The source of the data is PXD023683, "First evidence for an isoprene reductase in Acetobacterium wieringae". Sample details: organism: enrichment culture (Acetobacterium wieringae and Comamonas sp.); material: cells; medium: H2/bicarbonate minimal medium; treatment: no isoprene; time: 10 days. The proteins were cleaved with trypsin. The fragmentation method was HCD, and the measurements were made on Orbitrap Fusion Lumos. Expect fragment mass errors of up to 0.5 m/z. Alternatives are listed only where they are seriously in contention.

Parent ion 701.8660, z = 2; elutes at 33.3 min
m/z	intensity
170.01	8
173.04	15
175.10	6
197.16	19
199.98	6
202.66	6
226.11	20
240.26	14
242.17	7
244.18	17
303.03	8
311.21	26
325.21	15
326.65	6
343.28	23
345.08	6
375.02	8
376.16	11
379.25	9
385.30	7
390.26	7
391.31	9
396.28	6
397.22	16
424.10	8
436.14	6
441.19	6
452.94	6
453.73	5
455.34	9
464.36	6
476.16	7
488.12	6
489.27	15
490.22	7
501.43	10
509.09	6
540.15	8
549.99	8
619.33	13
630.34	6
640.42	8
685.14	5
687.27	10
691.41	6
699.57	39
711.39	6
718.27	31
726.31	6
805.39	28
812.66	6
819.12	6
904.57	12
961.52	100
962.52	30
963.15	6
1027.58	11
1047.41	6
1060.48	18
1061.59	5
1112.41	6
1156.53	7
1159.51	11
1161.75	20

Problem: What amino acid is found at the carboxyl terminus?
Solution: K = lysine.

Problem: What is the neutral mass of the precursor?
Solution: 1401.717 Da, obtained as 2 × (m/z − 1.00728).

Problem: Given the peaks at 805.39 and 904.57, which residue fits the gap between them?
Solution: Delta = 99.18; match: valine (V) (residue mass 99.07).

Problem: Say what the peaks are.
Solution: y2-H2O+ = 226.11, b3+ = 242.17, y2+ = 244.18, b4-H2O+ or y3-H2O+ = 325.21, y3+ or b4+ = 343.28, y8++ = 452.94, y4-NH3+ = 455.34, y6+ = 718.27, y7+ = 805.39, y8+ = 904.57, y9+ = 961.52, y9+ 13C = 962.52, y10+ or b11+ = 1060.48, b12+ = 1159.51, y11+ = 1161.75

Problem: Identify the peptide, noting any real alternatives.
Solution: GAITVGVSDMEVPK
Confidence: near certain, 99%

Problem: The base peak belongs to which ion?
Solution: The peak at m/z 961.52 comes from y9+, that is, the last 9 residues (GVSDMEVPK), charge 1+.